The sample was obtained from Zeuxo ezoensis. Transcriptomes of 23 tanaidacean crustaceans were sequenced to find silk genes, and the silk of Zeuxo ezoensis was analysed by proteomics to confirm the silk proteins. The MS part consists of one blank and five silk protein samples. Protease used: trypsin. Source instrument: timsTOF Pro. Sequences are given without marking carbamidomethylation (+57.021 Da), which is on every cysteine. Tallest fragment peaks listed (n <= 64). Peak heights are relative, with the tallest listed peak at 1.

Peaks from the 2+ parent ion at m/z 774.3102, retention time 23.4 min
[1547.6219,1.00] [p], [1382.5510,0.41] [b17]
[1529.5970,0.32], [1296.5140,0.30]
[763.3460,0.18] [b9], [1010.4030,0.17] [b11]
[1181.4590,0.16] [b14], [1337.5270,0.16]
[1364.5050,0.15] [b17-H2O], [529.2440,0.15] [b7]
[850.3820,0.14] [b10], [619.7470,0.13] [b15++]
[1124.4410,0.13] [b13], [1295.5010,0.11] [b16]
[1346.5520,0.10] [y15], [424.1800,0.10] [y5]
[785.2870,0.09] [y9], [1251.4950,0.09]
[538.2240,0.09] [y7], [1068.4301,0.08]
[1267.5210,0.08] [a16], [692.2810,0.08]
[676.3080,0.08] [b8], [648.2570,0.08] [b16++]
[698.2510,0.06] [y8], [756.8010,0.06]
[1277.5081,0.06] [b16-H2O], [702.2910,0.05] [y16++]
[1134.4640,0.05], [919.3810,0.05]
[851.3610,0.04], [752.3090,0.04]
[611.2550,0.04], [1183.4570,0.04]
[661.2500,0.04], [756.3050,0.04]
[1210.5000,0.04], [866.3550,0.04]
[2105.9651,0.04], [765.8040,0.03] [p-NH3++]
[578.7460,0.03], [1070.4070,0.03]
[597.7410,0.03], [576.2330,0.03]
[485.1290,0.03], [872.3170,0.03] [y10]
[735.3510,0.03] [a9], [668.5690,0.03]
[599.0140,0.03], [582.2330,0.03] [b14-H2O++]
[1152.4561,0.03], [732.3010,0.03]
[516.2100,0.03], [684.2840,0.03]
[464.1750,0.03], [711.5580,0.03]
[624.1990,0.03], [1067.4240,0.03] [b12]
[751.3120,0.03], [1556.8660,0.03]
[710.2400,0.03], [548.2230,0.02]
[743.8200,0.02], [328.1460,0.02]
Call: SGGGGGRFSSCGGGGGSF - very strong, 99%
Modifications: only the fixed ones | Calculated mass: 1546.6219 Da | Precursor mass error: -10.4 ppm | Cleavages seen: 13 of 17 | Cleavage: one end was not made by the enzyme | Order not fixed by the main ion series: S1-G2, G4-R7